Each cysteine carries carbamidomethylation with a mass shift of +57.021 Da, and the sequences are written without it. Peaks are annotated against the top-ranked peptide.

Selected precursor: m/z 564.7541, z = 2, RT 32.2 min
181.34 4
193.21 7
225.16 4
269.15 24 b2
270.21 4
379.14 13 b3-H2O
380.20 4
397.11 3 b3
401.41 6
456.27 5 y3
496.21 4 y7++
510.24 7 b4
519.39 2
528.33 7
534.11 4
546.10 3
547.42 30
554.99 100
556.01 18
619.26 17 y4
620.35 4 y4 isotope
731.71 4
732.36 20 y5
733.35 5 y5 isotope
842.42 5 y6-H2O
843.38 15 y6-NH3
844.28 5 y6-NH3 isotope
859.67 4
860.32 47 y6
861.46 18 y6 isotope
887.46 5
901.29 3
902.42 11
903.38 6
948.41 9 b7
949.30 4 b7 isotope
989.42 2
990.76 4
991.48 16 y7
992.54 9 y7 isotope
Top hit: HMQLYCDR[+6.0201]
Probability correct: 99%
Modified residues: a heavy SILAC label on R8 | Formula: C40[13C]6H71N15O14S2 | Theoretical neutral mass: 1127.4948 Da | Precursor mass error: -1.0 ppm | Bonds covered: 6 of 7 | Protein's organism: Mus musculus

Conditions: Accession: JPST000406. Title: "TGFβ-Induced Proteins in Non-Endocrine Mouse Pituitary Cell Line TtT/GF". Organism: Mus musculus. Sample details: strain: TtT/GF; material: cultured cells; silac mix: vehicle (light) and SB431542 TGFβ receptor I inhibitor (heavy); fraction: fraction 12. The proteins were cleaved with trypsin. The peptides were measured on LTQ Orbitrap. Fragment m/z values are accurate only to about 0.5.